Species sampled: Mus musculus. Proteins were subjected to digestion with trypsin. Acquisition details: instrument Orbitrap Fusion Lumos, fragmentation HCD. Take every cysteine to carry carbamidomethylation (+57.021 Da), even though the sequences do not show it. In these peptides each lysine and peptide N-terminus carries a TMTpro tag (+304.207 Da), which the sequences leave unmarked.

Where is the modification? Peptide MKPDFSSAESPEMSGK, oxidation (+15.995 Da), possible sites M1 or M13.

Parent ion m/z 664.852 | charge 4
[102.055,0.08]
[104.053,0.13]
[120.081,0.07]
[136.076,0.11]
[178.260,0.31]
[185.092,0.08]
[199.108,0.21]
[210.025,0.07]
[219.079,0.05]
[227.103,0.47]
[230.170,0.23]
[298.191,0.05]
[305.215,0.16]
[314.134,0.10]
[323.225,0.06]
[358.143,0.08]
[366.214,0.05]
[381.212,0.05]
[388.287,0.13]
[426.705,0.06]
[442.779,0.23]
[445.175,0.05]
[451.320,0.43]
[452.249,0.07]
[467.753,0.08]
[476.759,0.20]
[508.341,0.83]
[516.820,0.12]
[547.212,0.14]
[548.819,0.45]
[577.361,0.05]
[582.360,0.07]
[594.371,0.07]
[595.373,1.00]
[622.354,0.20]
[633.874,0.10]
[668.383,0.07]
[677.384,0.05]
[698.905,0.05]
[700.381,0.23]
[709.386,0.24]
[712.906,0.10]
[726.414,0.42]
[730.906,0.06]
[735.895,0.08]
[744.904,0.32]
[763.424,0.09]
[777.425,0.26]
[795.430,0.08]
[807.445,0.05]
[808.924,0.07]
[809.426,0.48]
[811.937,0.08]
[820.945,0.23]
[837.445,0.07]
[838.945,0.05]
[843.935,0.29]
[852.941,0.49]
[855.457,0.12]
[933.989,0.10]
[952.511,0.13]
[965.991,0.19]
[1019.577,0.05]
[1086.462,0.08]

It sits on M1: M(ox)KPDFSSAESPEMSGK. The ions b4++ at 548.819, b9++ at 809.426 and b10++ at 852.941 fit M1 and not M13.

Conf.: high, 99%
Ion assignments:
102.055  imm. E
104.053  imm. M
120.081  imm. F
185.092  SP internal
199.108  PE-CO internal
219.079  MS internal
227.103  PE internal
298.191  y3++
305.215  tag ion
314.134  ESP internal
358.143  PEM internal
442.779  b2++
445.175  SPEM internal
451.320  y1
452.249  b1
467.753  y6-H2O++
476.759  y6++
508.341  y2
548.819  b4++
577.361  y3-H2O
595.373  y3
622.354  b5++
700.381  b7-H2O++
709.386  b7++
726.414  y4
735.895  b8-H2O++
744.904  b8++
809.426  b9++
837.445  y5-H2O
843.935  b10-H2O++
852.941  b10++
855.457  y5
952.511  y6
965.991  b12++